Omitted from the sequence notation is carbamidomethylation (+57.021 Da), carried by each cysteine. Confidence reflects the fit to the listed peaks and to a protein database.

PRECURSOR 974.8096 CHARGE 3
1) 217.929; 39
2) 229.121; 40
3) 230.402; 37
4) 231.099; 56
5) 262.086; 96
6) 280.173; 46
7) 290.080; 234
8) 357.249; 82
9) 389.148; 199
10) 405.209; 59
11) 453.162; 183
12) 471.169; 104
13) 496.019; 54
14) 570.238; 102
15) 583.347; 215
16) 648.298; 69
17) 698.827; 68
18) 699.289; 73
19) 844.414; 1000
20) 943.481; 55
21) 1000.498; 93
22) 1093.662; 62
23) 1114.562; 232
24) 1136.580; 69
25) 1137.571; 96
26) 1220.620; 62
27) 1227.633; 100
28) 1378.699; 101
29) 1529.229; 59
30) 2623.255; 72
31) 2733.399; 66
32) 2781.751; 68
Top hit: CEVEAPDPVHVYWLLNGVPVQDTER [high]
Modified residues: only the fixed ones
Molecular formula: C130H196N34O41S
Theoretical neutral mass: 2921.4018 Da
Intensity explained: 56%
Backbone bonds with an ion: 9 of 24
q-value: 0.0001
Protein: Inactive tyrosine-protein kinase 7 (Ptk7, Q8BKG3)
Position in protein: 45-69
Protein's organism: Mus musculus
Measured neutral mass: 2921.407 Da
Stretches of unproven order: C1-E2, E4-L14, P19-V20, Q21-D22, T23-R25
Ions assigned:
- 231.10: int(TE)
- 262.09: a2+
- 290.08: b2+
- 389.15: b3+
- 405.21: y3+
- 648.30: y5+
- 844.41: y7+
- 943.48: y8+
- 1000.50: y9+
- 1114.56: y10+
- 1227.63: y11+

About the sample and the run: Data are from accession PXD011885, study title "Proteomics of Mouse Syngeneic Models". In terms of species, the sample is from Mus musculus. Recorded for this sample: strain: 4T1; tumor type: breast cancer; extract: membrane-enriched fraction. Proteins were digested with trypsin. The fragmentation method was HCD, and the measurements were made on Q Exactive.